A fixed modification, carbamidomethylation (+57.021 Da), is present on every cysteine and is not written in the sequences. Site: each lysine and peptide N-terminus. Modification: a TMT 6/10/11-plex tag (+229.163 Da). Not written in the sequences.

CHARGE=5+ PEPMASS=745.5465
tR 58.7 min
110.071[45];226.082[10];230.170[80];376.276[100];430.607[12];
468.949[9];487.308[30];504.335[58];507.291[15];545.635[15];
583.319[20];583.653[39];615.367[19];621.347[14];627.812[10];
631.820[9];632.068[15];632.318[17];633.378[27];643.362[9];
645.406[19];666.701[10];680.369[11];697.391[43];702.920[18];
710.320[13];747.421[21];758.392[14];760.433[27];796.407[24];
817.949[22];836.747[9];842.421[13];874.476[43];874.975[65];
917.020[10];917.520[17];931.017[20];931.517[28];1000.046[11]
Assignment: TKKEDDDNNIHCNNS[+79.9663]S[+79.9663]QENEQK
Certainty: 0.90
PTMs: phosphorylation on S15 and phosphorylation on S16
Bonds covered: 10 of 21
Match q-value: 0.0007
Protein match: Splicing factor 1 (PF3D7_1321700, Q8IE99)
Location: 200-221
Order not fixed by the main ion series: T1-D5, C12-E18
Explained peaks:
y1+: 376.276
y2+: 504.335
y3+: 633.378
y4+: 747.421
b5++: 645.406
b5+++: 430.607
b6++: 702.920
b6+++: 468.949
b7++: 760.433
b7+++: 507.291
b9++: 874.476
b9+++: 583.319
b10++: 931.017
b11+++: 666.701
y2-NH3+: 487.308
y3-H2O+: 615.367
H immonium: 110.071
whole tag: 230.170
b9+++ 13C: 583.653
b9++ 13C: 874.975
b10++ 13C: 931.517

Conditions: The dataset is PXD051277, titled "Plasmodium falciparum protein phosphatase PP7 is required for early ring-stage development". organism=Plasmodium falciparum 3D7. Experimental condition: strain: 3D7 DiCre PP7-HA:loxP; material: schizonts (saponin-lysed parasite pellet); medium: RPMI 1640 with Albumax II in human erythrocytes; extract: SMOAC phosphopeptide enrichment, basic reversed-phase fractionation; tmt channels: vehicle (DMSO) vs rapamycin-induced PP7 disruption, 5 each; fraction: fraction 4. Peptides were generated by digestion with trypsin. The fragmentation method was HCD, and the measurements were made on Orbitrap Eclipse.